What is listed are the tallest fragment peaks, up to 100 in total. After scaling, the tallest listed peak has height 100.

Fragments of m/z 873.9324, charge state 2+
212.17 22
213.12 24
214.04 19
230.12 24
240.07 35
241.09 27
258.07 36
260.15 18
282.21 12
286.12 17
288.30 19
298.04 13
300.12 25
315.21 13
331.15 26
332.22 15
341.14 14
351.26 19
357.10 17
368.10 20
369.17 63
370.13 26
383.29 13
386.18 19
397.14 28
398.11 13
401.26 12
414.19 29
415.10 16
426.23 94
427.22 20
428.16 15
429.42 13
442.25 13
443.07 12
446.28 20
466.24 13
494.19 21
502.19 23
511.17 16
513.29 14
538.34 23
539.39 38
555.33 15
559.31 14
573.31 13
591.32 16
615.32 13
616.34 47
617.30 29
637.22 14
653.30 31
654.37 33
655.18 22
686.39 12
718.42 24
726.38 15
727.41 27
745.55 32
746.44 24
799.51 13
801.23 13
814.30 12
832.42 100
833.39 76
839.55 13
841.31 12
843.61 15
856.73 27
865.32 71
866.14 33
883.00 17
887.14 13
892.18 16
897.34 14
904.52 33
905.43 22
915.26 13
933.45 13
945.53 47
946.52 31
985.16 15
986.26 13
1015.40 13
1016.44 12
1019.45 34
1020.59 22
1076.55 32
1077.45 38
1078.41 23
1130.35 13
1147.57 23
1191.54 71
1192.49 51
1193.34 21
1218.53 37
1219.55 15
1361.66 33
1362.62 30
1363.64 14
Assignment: QEQGLDMISEGLDALK (0.99)
Modified residues: none; Formula: C73H123N19O28S; Theoretical neutral mass: 1745.8506 Da; Share of listed intensity explained: 39%; Bond coverage: 11 of 15; Protein match: Syntaxin-71 (SYP71, Q9SF29); Position in protein: 178-193; Measured neutral mass: 1745.850 Da; Order taken from the database: Q1-E2, G4-L5, S9-E10, L15-K16
Assignments: 832.42 y8 | 426.23 b4-NH3 | 1191.54 y11 | 369.17 b3-NH3 | 1192.49 y11 13C | 945.53 y9 | 616.34 y6 | 258.07 b2 | 240.07 b2-H2O | 1361.66 y13 | 1076.55 y10 | 745.55 y14++ or y7 | 946.52 y9 13C | 653.30 b6-H2O or y12++ | 1362.62 y13 13C | 727.41 y7-H2O | 331.15 y3 | 230.12 a2 | 538.34 b5-H2O | 446.28 y4 | 427.22 b4-NH3 13C | 368.10 b3-H2O | 386.18 b3 | 260.15 y2 | 559.31 y5 | 897.34 b8-H2O

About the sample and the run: Origin (species): Arabidopsis thaliana. The protease here was trypsin. For these measurements the instrument was Orbitrap Fusion and fragmentation was done by HCD. Fragment masses are of low resolution, good to about 0.5 m/z.